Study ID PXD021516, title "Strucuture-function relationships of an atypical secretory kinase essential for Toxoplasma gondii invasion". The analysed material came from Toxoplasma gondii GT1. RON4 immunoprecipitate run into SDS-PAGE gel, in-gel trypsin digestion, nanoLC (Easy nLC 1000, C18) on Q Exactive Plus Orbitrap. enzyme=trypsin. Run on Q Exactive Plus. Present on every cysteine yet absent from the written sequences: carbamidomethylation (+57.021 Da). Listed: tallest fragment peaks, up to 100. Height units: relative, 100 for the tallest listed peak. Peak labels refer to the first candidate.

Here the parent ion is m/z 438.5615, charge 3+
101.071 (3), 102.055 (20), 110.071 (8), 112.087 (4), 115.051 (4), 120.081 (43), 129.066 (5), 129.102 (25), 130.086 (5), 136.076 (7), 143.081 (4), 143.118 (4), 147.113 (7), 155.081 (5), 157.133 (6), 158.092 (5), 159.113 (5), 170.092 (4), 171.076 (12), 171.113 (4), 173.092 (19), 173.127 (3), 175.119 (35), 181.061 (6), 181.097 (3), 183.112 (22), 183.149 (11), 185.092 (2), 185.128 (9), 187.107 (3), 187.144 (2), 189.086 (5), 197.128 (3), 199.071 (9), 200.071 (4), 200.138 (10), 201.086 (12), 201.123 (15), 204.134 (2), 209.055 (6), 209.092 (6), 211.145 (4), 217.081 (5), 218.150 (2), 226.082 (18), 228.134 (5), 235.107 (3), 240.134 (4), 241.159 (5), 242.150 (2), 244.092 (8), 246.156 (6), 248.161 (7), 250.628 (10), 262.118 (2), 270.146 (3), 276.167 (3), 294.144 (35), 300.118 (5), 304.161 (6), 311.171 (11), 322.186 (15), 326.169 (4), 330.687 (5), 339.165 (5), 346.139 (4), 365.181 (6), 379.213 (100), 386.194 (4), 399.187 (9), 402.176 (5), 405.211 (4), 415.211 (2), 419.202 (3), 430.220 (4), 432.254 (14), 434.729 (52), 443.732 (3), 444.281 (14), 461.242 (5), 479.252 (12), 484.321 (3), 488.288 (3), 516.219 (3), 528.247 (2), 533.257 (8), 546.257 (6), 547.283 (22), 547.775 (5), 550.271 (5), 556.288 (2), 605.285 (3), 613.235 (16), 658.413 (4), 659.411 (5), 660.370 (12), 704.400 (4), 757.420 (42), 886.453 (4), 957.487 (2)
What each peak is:
175.119	y1+ +R
304.161	y2+ +E
432.254	y3+ +K
547.283	y4+ +D
660.370	y5+ +L
330.687	y5++
757.420	y6+ +P
379.213	y6++
886.453	y7+ +E
443.732	y7++
479.252	y8++ +A
244.092	b2+ +EN
158.092	y1-NH3+
434.729	y7-H2O++
226.082	b2-H2O+
339.165	b3-H2O+
102.055	a1+
326.169	PLD internal
112.087	imm(R-NH3)
Possible sequences:
* ENIAEPLDKER, probability 99%
Elemental formula: C55H92N16O21
Calculated mass: 1312.6623 Da
Matched intensity: 40%
Taxon: Toxoplasma gondii
Residues the ladder does not order: E1-N2